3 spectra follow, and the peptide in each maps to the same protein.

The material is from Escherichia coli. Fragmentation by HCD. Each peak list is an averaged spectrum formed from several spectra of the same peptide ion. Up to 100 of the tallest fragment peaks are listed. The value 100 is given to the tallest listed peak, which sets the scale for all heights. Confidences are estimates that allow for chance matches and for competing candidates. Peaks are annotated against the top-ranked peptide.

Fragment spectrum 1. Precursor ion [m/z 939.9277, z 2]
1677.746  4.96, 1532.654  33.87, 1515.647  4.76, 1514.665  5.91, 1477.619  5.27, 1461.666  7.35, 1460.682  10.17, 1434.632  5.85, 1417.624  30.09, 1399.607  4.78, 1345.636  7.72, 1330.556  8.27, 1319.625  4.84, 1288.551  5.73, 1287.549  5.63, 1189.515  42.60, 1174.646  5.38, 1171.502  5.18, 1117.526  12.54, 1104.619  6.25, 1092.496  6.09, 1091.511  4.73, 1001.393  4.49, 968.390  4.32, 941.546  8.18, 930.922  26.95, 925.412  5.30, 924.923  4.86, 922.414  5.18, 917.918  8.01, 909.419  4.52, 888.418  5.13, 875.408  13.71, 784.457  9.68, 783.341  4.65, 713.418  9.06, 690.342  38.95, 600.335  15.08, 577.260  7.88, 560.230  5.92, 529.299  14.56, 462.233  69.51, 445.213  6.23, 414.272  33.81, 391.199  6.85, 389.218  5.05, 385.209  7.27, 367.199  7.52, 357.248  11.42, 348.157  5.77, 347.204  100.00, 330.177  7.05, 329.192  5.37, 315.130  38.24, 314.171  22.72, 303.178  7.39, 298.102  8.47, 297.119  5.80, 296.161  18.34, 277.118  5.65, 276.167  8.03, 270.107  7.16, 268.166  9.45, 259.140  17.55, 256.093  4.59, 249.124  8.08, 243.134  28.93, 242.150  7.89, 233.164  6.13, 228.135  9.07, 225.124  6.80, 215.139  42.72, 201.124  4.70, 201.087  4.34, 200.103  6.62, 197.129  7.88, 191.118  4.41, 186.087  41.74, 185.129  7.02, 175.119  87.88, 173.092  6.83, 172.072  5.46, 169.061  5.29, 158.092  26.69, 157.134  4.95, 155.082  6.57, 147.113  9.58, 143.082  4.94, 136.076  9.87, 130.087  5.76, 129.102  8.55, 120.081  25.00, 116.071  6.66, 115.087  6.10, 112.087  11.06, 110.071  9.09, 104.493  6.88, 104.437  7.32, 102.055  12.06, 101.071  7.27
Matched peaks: y1 +R = 175.12, y2 +T = 276.17, y3 +A = 347.20, y4 +D = 462.23, y5 +D = 577.26, y6 +L = 690.34, y14 2+ = 783.34, y16 2+ +LA = 875.41, b2 +EL = 243.13, b3 +A = 314.17, b4 +A = 385.21, b11 = 1189.52, b13 +LD = 1417.62, b14 +D = 1532.65, y1-NH3 = 158.09, y2-NH3 = 259.14, y3-H2O = 329.19, y3-NH3 = 330.18, y5-NH3 = 560.23, y9-NH3 = 968.39, y12-NH3 = 1330.56, y13-NH3 = 1477.62, b2-H2O = 225.12, b3-H2O = 296.16, b4-H2O = 367.20, b11-H2O = 1171.50, b13-H2O = 1399.61, a1 = 102.06, a2 = 215.14, precursor-H2O 2+ = 930.92, AA-CO internal = 115.09, AA internal = 143.08, AT-H2O internal = 155.08, LA-CO internal = 157.13, AT internal = 173.09, LA internal = 185.13, imm. Q = 101.07, imm. R-NH3 = 112.09, imm. F = 120.08
Suggested sequence: ELAAFSQFASDLDDATR and a sodium ion in place of a proton (+21.982 Da), position not fixed by the fragments
Probability correct: 0.99

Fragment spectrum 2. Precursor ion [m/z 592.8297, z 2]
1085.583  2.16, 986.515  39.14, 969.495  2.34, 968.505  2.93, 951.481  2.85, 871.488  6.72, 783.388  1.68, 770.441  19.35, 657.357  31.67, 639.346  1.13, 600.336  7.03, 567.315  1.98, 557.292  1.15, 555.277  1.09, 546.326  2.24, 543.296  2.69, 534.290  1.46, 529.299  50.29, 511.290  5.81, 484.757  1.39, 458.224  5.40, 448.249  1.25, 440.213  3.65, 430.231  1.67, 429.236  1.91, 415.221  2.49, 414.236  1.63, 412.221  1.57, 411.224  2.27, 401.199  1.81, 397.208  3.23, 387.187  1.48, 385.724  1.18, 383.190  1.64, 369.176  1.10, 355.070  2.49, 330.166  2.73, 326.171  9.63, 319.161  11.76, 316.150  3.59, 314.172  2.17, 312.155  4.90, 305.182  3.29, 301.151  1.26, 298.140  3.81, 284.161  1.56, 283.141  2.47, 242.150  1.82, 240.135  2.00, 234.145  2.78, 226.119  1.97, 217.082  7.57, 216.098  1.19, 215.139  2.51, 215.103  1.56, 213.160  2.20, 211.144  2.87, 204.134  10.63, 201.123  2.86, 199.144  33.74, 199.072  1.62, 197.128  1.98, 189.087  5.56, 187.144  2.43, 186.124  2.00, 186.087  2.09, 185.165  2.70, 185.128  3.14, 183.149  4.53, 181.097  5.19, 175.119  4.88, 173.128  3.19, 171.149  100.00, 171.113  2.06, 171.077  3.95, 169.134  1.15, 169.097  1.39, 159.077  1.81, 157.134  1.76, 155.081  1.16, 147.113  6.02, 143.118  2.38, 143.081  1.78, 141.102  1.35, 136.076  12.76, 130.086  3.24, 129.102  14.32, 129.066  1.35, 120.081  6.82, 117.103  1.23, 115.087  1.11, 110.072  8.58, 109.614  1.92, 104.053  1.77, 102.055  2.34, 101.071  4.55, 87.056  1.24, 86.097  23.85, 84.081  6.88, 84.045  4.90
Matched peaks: y1 +K = 147.11, y2 +G = 204.13, y3 +D = 319.16, y5 +PI = 529.30, y6 +A = 600.34, y7 +G = 657.36, y8 +L = 770.44, y8 2+ = 385.72, y9 +T = 871.49, y10 +N[+0.9840] = 986.52, y11 +V = 1085.58, y11 2+ = 543.30, b2 +VV = 199.14, b3 +N[+0.9840] = 314.17, b4 +T = 415.22, y1-H2O = 129.10, y1-NH3 = 130.09, y2-H2O = 186.12, y3-H2O = 301.15, y4-H2O = 414.24, y10-H2O = 968.51, y10-NH3 = 969.50, y10-H2O 2+ = 484.76, y11-H2O 2+ = 534.29, b4-H2O = 397.21, b6-H2O = 567.32, a2 = 171.15, GA-CO internal = 101.07, GA internal = 129.07, AP-CO internal = 141.10, LG-CO internal = 143.12, AP internal = 169.10, LG internal = 171.11, PI-CO internal = 183.15, TL-CO internal = 187.14, N[+0.9840]T-CO internal = 189.09, TL-H2O internal = 197.13, N[+0.9840]T-H2O internal = 199.07, PI internal = 211.14, VN[+0.9840] internal = 215.10, TL internal = 215.14, N[+0.9840]T internal = 217.08, GAP internal = 226.12, LGA internal = 242.15, VN[+0.9840]T-H2O internal = 298.14, N[+0.9840]TL-H2O internal = 312.16, VN[+0.9840]T internal = 316.15, PID internal = 326.17, N[+0.9840]TL internal = 330.17, PIDG internal = 383.19, N[+0.9840]TLG internal = 387.19, VN[+0.9840]TL internal = 429.24, imm. K-NH3 = 84.08, imm. L/I = 86.10
Suggested sequence: VVN[+0.9840]TLGAPIDGK
Probability correct: 0.99

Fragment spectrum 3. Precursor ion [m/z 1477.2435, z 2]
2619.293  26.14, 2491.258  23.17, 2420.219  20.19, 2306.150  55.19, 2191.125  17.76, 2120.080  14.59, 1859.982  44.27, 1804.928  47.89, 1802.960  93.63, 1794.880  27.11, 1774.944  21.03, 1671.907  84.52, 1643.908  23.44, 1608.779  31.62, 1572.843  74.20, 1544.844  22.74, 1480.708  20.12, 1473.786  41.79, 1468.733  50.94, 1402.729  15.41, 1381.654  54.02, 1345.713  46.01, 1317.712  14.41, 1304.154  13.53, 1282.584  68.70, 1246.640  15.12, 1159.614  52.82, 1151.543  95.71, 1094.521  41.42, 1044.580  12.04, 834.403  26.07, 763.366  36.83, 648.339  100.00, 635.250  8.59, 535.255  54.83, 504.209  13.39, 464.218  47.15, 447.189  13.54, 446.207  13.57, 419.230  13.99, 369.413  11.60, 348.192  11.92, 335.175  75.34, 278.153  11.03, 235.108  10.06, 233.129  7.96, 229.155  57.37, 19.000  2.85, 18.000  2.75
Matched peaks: y2 +MK = 278.15, y3 +G = 335.18, y4 +E = 464.22, y5 +A = 535.26, y6 +L = 648.34, y7 +D = 763.37, y8 +A = 834.40, y10 +PY = 1094.52, y11 +G = 1151.54, y12 +M = 1282.58, y13 +V = 1381.65, y14 +V = 1480.71, y16 +GA = 1608.78, y18 +SV = 1794.88, b2 +YA = 235.11, b3 +I = 348.19, b4 +A = 419.23, b9 = 1044.58, b10 +D = 1159.61, b11 +S = 1246.64, b12 +V = 1345.71, b13 +G = 1402.73, b15 +AV = 1572.84, b16 +V = 1671.91, b17 +M = 1802.96, b18 +G = 1859.98, b20 +PY = 2120.08, b21 +A = 2191.13, b22 +D = 2306.15, y4-H2O = 446.21, y4-NH3 = 447.19, a12 = 1317.71, a15 = 1544.84, a16 = 1643.91, a17 = 1774.94, precursor-NH3 2+ = 1468.73
Suggested sequence: YAIALNLERDSVGAVVMGPYADLAEGMK
Probability correct: 0.99

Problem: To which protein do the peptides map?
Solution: ATP synthase subunit alpha (atpA, P0ABB0).

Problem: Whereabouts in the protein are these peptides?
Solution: YAIALNLERDSVGAVVMGPYADLAEGMK (60-87), VVNTLGAPIDGK (107-118), ELAAFSQFASDLDDATR (402-418).

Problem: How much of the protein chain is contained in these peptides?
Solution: Coverage: 57 of 513 residues, 11%.